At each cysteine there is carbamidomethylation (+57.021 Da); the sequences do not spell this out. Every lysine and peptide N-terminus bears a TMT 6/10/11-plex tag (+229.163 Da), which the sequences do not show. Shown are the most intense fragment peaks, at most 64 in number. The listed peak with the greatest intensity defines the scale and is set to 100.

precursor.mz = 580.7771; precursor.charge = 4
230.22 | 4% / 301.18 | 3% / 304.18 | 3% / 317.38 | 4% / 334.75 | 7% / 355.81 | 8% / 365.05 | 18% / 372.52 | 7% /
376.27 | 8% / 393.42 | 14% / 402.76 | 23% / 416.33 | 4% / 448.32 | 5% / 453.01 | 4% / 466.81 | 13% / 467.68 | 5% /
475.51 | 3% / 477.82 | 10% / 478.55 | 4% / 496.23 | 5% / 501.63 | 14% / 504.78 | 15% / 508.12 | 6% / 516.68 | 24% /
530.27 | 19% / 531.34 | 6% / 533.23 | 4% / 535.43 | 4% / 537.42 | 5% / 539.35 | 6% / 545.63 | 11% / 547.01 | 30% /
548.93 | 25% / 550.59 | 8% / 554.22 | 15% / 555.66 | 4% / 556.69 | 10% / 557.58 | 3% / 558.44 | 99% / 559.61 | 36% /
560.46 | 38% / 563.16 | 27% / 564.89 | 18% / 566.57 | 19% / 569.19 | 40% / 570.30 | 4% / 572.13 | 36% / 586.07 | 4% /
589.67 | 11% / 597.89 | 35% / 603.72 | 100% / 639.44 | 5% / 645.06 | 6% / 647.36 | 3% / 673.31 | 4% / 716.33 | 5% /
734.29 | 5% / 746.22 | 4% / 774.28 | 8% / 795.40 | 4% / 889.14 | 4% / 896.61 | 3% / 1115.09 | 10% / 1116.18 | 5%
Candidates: {"ARPSPGHCLPEDEDPEER": "firm"}
Monoisotopic mass: 2319.0753 Da | Share of listed intensity explained: 47% | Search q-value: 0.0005 | Source protein: RNA polymerase II-associated protein 1 (RPAP1, Q9BWH6) | Protein positions: 77-94 | Taxon: Homo sapiens | Measured neutral mass: 2319.079 Da | Residues the ladder does not order: R2-P3, P5-G6, P10-E11, P15-E16, E17-R18
What each peak is: b(1) 301.18, y(2) 304.18, b(9)^3 402.76, b(7)^2 466.81, b(11)^3 477.82, y(4) 530.27, y(4) isotope 531.34, b(8)^2 547.01, b(3) 554.22, y(9)^2 558.44, y(14)^3 560.46, y(15)^3 589.67, b(14)^3 597.89, b(9)^2 603.72, y(5) 645.06, y(6) 774.28, b(6) 795.40, y(7) 889.14

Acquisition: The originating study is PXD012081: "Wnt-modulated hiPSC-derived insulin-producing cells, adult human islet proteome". The sample is from Homo sapiens. Sample details: run type: fraction series; material: hiPSC-derived pancreatic endocrine cells and adult pancreatic islets (mixed in TMT pool); extract: basic pH reversed-phase peptide fraction. The sample was digested using trypsin. Acquired on Orbitrap Fusion with CID. The fragment scans are low resolution (about ±0.5 m/z).